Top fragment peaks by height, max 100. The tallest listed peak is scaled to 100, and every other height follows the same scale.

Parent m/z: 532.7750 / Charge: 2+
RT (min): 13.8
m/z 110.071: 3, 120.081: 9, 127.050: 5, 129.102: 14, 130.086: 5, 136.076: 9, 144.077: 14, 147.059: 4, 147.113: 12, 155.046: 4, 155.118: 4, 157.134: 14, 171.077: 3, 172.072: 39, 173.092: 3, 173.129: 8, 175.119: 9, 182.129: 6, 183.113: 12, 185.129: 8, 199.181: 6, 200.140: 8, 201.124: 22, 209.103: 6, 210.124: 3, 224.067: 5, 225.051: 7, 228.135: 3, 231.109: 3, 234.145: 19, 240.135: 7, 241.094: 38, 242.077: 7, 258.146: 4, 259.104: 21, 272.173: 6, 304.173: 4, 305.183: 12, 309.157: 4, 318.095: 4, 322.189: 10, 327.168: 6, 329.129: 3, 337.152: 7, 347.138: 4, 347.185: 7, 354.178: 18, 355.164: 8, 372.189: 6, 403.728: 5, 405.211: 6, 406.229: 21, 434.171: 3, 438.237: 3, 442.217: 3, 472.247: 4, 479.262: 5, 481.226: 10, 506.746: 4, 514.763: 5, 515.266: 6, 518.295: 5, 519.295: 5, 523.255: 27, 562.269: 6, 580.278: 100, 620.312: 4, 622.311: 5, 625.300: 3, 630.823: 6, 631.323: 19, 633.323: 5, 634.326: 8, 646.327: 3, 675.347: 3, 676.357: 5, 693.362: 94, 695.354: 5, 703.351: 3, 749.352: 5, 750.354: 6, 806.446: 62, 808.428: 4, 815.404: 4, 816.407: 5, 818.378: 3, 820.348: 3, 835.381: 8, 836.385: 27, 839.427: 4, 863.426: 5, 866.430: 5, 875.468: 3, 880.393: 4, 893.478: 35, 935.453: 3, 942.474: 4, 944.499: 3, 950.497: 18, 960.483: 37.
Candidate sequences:
- NGSLIC[+71.0371]TASK | 90%
Calculated monoisotopic mass: 1063.5332 Da
Precursor error: +2.1 ppm
Intensity explained: 60%
Organism: Homo sapiens
Observed mass: 1063.535 Da
Ion assignments:
ion	m/z
y1-H2O	129.10
y1-NH3	130.09
a2	144.08
y1	147.11
b2-NH3	155.05
b2	172.07
internal-TA	173.09
internal-SL-CO	173.13
internal-SL-H2O	183.11
internal-SL	201.12
a3	231.11
y2	234.15
internal-GSL-H2O	240.14
b3-H2O	241.09
b3-NH3	242.08
internal-GSL	258.15
b3	259.10
y3	305.18
internal-C[+71.0371]TA-H2O	329.13
internal-C[+71.0371]TA	347.14
y6++	347.19
b4-H2O	354.18
b4-NH3	355.16
b4	372.19
y7++	403.73
y4	406.23
internal-C[+71.0371]TAS	434.17
y8-H2O++	438.24
y5-H2O	562.27
y5	580.28
y6-H2O	675.35
y6	693.36
y7	806.45
y8-H2O	875.47
y8	893.48
y9	950.50

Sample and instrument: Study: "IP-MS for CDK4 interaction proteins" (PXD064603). The biological source of the sample is Homo sapiens. Experimental condition: strain: HEK-293T; material: cells; genotype: Flag empty vector; treatment: anti-Flag immunoprecipitation; time: 48 h after transfection; extract: Flag M2-agarose pull-down, SDS-PAGE. Digestion: trypsin. Data were collected with HCD fragmentation on Orbitrap Fusion Lumos.